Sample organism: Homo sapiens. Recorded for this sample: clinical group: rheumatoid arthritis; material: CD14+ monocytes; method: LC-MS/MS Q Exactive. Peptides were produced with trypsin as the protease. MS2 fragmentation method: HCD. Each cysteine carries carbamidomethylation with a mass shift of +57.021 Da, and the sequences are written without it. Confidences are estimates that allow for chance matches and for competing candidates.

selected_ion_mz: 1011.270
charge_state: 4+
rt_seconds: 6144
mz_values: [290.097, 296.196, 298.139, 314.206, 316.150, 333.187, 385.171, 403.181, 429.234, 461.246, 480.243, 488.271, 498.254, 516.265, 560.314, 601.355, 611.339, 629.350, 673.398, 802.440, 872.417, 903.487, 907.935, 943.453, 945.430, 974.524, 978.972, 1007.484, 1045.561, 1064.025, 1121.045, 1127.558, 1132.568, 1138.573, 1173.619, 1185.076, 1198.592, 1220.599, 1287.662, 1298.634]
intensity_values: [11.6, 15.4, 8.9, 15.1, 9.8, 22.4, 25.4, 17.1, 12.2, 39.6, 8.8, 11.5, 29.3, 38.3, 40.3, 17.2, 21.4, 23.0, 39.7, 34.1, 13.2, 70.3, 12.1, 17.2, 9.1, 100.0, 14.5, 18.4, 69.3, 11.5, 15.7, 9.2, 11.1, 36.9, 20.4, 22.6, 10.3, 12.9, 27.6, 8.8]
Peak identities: y3 (333.187); y4 (461.246); y5 (560.314); y6 (673.398); y7 (802.440); y8 (903.487); y9 (974.524); y10 (1045.561); y11 (1173.619); y12 (1287.662); y33+++ (1138.573); b3 (314.206); b4 (429.234); b5 (516.265); b6 (629.350); b3-H2O (296.196); b5-H2O (498.254); b6-H2O (611.339); a5 (488.271); a6 (601.355); SDS internal (290.097); LSD-H2O internal (298.139); LSD internal (316.150); LSDS internal (403.181)
Suggested sequence: LLSDSLPPSTGTFQEAQSRLNEAAAGLNQAATELVQASR
Conf.: 90%
Modifications: none
Chemical formula: C171H281N51O62
Theoretical neutral mass: 4041.0403 Da
Organism: Homo sapiens
Observed mass: 4041.051 Da
Stretches of unproven order: L1-S3, P7-L27, A37-R39